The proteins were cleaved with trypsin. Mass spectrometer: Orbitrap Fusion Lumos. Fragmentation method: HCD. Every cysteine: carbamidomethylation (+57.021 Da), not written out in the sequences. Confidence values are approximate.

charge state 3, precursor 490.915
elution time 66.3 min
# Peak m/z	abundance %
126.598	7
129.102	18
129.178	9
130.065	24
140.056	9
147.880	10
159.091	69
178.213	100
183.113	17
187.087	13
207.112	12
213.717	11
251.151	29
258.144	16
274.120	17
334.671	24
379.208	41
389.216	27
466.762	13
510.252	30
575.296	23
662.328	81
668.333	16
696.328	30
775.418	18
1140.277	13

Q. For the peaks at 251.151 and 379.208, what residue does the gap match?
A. Here the gap is 128.057, a match for glutamine (Q) with its residue mass of 128.059.

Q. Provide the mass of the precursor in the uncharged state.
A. Neutral mass = 3 × (m/z − 1.00728) = 1469.723 Da.

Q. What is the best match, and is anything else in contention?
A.
* LHQMWLSWNQK	0.99

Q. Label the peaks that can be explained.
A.
* 129.102 = y1-H2O
* 159.091 = Imm-W
* 251.151 = b2
* 258.144 = y2-NH3
* 274.120 = int SW
* 379.208 = b3
* 389.216 = y3
* 510.252 = b4
* 575.296 = y4
* 662.328 = y5
* 668.333 = a5
* 696.328 = b5
* 775.418 = y6

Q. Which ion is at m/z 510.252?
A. m/z 510.252 is labelled b4, which refers to the first 4 residues (LHQM), charge 1+.

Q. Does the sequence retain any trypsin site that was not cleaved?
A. None were missed.